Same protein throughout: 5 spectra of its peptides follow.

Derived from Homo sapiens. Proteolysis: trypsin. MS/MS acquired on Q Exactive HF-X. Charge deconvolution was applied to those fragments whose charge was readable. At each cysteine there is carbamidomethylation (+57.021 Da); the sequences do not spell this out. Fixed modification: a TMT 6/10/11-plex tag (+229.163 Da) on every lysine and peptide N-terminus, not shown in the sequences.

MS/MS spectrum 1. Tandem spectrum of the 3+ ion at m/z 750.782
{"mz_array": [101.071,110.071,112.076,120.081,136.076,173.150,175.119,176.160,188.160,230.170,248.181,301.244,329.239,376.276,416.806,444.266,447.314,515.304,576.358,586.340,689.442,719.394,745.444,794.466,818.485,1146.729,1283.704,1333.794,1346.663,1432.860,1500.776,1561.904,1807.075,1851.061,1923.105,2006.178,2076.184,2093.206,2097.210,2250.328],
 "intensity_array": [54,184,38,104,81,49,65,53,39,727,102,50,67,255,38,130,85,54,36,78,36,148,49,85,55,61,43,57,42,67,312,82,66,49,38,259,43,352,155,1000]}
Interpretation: VDAAYLNKVELEAK (99%)
Assignments:
* 2250.33 = parent+
* 230.17 = intact tag
* 376.28 = y1+
* 444.27 = b2+
* 447.31 = y2+
* 1561.90 = b10+
* 136.08 = imm(Y)
* 586.34 = b4+
* 1432.86 = b9+
* 329.24 = b1+
* 1807.08 = y12+
* 1333.79 = b8+
* 818.49 = y5+
* 515.30 = b3+
* 301.24 = a1+
* 576.36 = y3+
* 689.44 = y4+

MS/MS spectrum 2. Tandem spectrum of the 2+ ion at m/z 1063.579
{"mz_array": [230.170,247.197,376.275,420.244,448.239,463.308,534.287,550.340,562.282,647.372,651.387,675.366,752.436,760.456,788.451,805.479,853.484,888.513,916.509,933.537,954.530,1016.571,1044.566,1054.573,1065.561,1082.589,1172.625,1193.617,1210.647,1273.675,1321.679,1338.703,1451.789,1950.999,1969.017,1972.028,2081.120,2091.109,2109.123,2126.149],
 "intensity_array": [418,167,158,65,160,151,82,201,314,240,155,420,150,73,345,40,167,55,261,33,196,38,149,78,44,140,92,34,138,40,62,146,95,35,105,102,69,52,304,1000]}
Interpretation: W(diox)NLLQQQTTTTSSK (90%)
Assignments:
* 2126.15 = parent+
* 675.37 = b3+
* 230.17 = intact tag
* 788.45 = b4+
* 562.28 = b2+
* 916.51 = b5+
* 647.37 = a3+
* 550.34 = y3+
* 954.53 = y7+
* 853.48 = y6+
* 448.24 = b1+
* 376.28 = y1+
* 651.39 = y4+
* 463.31 = y2+
* 752.44 = y5+
* 1044.57 = b6+
* 1338.70 = y10+
* 1082.59 = y8+
* 1210.65 = y9+
* 1451.79 = y11+
* 1172.63 = b7+
* 534.29 = a2+
* 1054.57 = parent-H2O++
* 760.46 = a4+
* 420.24 = a1+
* 1321.68 = y10-NH3+
* 888.51 = a5+
* 1065.56 = y8-NH3+
* 1273.68 = b8+
* 1016.57 = a6+
* 1193.62 = y9-NH3+

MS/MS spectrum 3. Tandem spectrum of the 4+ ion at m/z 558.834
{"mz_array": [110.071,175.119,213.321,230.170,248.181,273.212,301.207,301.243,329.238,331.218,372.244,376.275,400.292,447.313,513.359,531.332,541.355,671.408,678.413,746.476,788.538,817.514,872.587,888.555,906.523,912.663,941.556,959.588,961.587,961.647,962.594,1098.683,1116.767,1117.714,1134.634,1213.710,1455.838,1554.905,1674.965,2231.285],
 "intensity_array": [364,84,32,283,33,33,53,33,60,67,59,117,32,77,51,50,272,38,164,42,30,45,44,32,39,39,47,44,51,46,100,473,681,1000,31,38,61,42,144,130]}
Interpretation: TPLHVEIDPEIQKVR (99%)
Assignments:
* 1098.68 = y7+
* 110.07 = imm(H)
* 230.17 = intact tag
* 541.36 = b3+
* 678.41 = b4+
* 175.12 = y1+
* 331.22 = b1+
* 1455.84 = y10+
* 513.36 = a3+
* 872.59 = y5+
* 1554.91 = y11+
* 906.52 = b6+
* 1213.71 = y8+
* 1134.63 = b8+

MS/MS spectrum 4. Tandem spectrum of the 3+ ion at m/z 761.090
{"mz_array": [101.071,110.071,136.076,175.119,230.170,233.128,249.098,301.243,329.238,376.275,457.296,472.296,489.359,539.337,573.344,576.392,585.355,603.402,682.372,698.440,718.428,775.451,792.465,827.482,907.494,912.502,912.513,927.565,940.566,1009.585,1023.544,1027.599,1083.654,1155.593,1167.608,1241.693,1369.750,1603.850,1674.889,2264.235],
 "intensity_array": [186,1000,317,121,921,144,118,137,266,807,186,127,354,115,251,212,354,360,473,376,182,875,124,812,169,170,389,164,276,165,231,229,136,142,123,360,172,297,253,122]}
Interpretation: VQQLQ(deam)ISVDQHGDNLK (99%)
Assignments:
* 110.07 = imm(H)
* 230.17 = intact tag
* 775.45 = y5+
* 827.48 = b5+
* 376.28 = y1+
* 912.51 = y6+
* 698.44 = b4+
* 1241.69 = b9+
* 603.40 = y3+
* 489.36 = y2+
* 585.36 = b3+
* 940.57 = b6+
* 329.24 = b1+
* 1023.54 = y7-NH3+
* 1027.60 = b7+
* 101.07 = imm(Q)
* 457.30 = b2+
* 718.43 = y4+
* 1369.75 = b10+
* 1009.59 = b7-H2O+
* 1155.59 = y8+
* 301.24 = a1+

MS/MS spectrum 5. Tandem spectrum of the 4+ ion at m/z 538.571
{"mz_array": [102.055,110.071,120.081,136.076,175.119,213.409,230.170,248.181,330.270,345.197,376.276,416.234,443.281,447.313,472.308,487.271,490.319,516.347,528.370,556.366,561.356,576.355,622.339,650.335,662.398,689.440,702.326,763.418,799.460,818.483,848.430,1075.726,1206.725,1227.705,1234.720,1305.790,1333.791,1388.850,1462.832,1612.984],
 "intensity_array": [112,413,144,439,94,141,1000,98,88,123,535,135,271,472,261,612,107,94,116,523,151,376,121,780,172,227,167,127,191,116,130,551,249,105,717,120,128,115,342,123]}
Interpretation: DAAYLNKVELEAK (99%)
Assignments:
* 230.17 = intact tag
* 650.34 = b4+
* 1234.72 = b7+
* 487.27 = b3+
* 376.28 = y1+
* 447.31 = y2+
* 136.08 = imm(Y)
* 576.36 = y3+
* 1462.83 = b9+
* 472.31 = internal NK
* 1206.73 = a7+
* 689.44 = y4+
* 416.23 = b2+
* 1333.79 = b8+
* 763.42 = b5+
* 345.20 = b1+
* 622.34 = a4+
* 1305.79 = a8+
* 818.48 = y5+
* 1388.85 = y8+
* 102.06 = imm(E)

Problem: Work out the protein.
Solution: Keratin, type II cytoskeletal 4 (KRT4, P19013).

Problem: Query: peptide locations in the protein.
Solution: TPLHVEIDPEIQKVR (120-134), WNLLQQQTTTTSSK (169-182), VDAAYLNKVELEAK (248-261), DAAYLNKVELEAK (249-261), VQQLQISVDQHGDNLK (334-349).

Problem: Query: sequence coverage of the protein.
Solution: The sequence coverage is 59 of 520 residues, equal to 11%.